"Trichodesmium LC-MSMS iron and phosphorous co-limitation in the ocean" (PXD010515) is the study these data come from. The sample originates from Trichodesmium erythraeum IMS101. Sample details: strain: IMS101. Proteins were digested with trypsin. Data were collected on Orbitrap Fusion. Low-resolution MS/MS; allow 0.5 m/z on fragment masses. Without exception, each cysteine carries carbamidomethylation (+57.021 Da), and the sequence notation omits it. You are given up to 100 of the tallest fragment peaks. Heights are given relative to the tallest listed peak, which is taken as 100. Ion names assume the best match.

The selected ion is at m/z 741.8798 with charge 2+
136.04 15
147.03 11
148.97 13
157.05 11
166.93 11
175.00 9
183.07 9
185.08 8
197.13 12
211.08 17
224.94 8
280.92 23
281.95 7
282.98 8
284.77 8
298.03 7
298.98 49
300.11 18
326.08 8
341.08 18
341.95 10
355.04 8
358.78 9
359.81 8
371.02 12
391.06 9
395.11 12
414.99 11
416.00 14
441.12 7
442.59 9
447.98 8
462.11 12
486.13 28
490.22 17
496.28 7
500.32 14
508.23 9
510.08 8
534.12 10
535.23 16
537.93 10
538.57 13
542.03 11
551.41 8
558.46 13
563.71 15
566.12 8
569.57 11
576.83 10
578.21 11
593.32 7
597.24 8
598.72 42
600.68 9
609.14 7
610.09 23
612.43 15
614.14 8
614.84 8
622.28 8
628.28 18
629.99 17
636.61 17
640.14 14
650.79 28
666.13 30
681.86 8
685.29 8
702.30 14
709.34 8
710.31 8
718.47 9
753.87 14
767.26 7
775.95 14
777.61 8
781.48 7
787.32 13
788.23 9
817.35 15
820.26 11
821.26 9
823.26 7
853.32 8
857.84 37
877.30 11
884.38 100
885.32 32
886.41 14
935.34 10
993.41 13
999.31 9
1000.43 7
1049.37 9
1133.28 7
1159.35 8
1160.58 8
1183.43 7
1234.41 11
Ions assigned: 147.03 -> y1 | 183.07 -> a2 | 211.08 -> b2 | 490.22 -> y4 | 500.32 -> y9^2 | 685.29 -> y12^2 | 787.32 -> y7 | 884.38 -> y8 | 885.32 -> y8 13C | 993.41 -> b9 | 999.31 -> y9 | 1000.43 -> y9 13C | 1159.35 -> y10
Likeliest peptide: LPLCDPPAEITEK [almost certain, 99%]
Modifications: only the fixed ones
Calculated mass: 1481.7436 Da
Matched intensity: 19%
Bond coverage: 8 of 12
Source protein: 4-hydroxy-tetrahydrodipicolinate synthase (dapA, Q118P2)
Protein positions: 271-283
Species: Trichodesmium erythraeum
Observed mass: 1481.745 Da